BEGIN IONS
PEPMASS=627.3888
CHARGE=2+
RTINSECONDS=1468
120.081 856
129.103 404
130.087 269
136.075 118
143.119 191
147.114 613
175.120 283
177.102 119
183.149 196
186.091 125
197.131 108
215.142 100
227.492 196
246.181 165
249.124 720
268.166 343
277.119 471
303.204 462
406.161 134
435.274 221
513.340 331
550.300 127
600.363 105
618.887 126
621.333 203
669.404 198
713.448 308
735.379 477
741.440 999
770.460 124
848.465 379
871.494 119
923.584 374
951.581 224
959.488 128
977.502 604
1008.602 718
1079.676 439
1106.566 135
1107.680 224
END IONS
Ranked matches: {"RGPLFGLPIGVK": 0.80}
Measured neutral mass: 1252.763 Da
Peak annotations:
120.081 → imm. F
129.103 → y1-H2O
130.087 → y1-NH3
147.114 → y1
246.181 → y2
268.166 → internal GPL
303.204 → y3
513.340 → y5
618.887 → prec-NH3++
713.448 → a7
741.440 → b7
923.584 → a9
951.581 → b9
1008.602 → b10
1079.676 → a11
1107.680 → b11

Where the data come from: The protease here was trypsin. The peptide ions were fragmented by HCD; the mass spectrometer was Q Exactive HF.